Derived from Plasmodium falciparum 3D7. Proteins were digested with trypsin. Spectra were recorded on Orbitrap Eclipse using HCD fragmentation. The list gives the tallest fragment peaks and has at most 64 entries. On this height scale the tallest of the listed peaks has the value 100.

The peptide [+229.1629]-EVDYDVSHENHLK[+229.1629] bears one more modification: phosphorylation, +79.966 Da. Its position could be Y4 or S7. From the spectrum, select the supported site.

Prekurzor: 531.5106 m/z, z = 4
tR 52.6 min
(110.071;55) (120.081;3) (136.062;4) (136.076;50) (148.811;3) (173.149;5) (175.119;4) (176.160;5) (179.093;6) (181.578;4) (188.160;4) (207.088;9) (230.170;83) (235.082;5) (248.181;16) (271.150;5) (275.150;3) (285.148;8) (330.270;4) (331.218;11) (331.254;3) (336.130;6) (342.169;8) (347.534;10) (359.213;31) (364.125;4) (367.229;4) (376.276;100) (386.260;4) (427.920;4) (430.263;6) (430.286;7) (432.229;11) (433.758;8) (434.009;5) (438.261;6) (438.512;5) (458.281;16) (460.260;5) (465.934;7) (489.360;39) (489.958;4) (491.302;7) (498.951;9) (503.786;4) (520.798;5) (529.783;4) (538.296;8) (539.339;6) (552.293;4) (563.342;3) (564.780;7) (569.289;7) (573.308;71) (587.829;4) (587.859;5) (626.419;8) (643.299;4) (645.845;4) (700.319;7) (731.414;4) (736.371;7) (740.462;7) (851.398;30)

Evidence: b4+ at 736.371 and b5+ at 851.398. Fits S7. Does not fit Y4. Modification site S7, peptide [+229.1629]-EVDYDVS[+79.9663]HENHLK[+229.1629].

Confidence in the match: almost certain, 99%
Ion assignments: y1+ +K[+229.1629] = 376.276, y2+ +L = 489.360, y3+ +H = 626.419, y4+ +N = 740.462, y6++ +HE = 503.786, b1+ +[+229.1629]-E = 359.213, b2+ +V = 458.281, b3+ +D = 573.308, b4+ +Y = 736.371, b5+ +D = 851.398, y7-H3PO4++ = 538.296, y8-H3PO4++ = 587.829, b9-H3PO4++ = 643.299, b10-H3PO4++ = 700.319, a1+ = 331.218, a2+ = 430.286, imm H = 110.071, imm Y = 136.076, whole tag = 230.170